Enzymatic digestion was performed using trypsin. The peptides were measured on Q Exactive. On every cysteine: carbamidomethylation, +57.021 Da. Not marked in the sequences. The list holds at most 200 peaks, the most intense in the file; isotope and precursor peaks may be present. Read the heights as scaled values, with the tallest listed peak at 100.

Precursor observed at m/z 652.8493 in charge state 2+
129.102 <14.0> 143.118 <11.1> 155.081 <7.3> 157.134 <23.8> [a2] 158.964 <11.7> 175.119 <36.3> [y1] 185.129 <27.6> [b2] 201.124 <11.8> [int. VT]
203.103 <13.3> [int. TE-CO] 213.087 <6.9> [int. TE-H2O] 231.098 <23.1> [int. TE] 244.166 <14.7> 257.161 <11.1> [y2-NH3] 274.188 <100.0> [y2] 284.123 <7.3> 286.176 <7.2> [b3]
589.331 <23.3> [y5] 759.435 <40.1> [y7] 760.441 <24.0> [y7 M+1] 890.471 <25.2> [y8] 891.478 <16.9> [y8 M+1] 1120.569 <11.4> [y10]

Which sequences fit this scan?
LATEMGIVTDVR (99%)